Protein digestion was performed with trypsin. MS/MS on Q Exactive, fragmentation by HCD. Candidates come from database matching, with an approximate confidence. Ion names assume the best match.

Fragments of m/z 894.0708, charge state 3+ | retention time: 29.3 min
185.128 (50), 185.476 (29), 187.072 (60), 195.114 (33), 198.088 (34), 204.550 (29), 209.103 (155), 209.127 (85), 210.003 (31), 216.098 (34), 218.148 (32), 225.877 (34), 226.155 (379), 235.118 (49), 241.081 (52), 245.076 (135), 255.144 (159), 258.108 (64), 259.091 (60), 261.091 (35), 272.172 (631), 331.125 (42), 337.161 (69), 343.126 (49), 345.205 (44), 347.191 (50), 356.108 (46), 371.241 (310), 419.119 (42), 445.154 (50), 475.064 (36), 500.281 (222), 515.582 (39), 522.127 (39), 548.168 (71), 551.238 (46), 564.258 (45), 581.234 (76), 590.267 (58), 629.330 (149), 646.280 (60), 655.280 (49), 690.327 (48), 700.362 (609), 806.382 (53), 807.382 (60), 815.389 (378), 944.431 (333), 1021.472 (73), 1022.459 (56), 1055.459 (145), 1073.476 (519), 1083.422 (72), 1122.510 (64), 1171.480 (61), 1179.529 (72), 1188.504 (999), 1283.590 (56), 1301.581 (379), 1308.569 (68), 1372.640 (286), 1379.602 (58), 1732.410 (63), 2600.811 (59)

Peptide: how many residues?
The peptide is 25 residues long.

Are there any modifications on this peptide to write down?
None to report.

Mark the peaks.
y2 +PR (272.172) | y3 +V (371.241) | y4 +E (500.281) | y5 +E (629.330) | y6 +A (700.362) | y7 +D (815.389) | y8 +E (944.431) | y9 +E (1073.476) | y10 +D (1188.504) | y11 +L (1301.581) | y12 +A (1372.640) | b2 +KP (226.155) | b8 (806.382) | b10 +TN (1021.472) | b11 +T (1122.510) | b12 +G (1179.529) | b12++ (590.267) | b13 +E (1308.569) | b14 +A (1379.602) | b14++ (690.327) | y2-NH3 (255.144) | y9-H2O (1055.459) | y10-NH3 (1171.480) | y11-H2O (1283.590) | b2-NH3 (209.127) | b3-H2O (345.205) | b13-NH3++ (646.280) | int. AL (185.128) | int. GE (187.072) | int. TN-H2O (198.088) | int. HA (209.103) | int. TN (216.098) | int. PH (235.118) | int. EE-H2O (241.081) | int. ED (245.076) | int. GAE (258.108) | int. EE (259.091) | int. DTN (331.125) | int. HAGA (337.161) | int. EEDA (445.154)

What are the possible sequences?
KPHAGAEDTNTGEALDEEDAEEVPR (confident)

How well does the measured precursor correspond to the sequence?
The expected m/z is 894.0705, making the error +0.4 ppm.

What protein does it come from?
Transmembrane amino acid transporter (LMXM_07_1160, E9ALD5), residues 53 to 77.